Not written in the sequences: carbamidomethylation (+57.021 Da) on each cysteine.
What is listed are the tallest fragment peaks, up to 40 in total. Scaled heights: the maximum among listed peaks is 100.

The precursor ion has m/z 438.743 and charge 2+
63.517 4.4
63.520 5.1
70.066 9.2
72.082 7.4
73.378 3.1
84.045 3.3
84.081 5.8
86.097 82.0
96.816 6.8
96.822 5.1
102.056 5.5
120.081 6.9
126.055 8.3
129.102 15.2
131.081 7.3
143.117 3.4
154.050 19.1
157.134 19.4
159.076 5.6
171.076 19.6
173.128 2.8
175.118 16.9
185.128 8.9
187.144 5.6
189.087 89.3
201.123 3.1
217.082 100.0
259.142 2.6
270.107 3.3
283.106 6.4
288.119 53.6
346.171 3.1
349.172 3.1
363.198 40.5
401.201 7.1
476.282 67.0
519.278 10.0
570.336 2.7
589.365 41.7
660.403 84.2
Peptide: SEALLSTR
Est. probability: 99%
Modified residues: none
Matched intensity: 80%
Order not fixed by the main ion series: S1-E2, S6-T7
Ions assigned:
175.118 y1
363.198 y3
476.282 y4
589.365 y5
660.403 y6
217.082 b2
288.119 b3
401.201 b4
259.142 y2-NH3
346.171 y3-NH3
270.107 b3-H2O
189.087 a2
157.134 AL-CO internal
173.128 LS-CO internal
185.128 AL internal
201.123 LS internal
84.045 immonium E-H2O
86.097 immonium L/I
102.056 immonium E

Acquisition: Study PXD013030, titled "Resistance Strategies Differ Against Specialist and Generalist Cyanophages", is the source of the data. Proteins were subjected to digestion with trypsin. For these measurements the instrument was Q Exactive and fragmentation was done by HCD.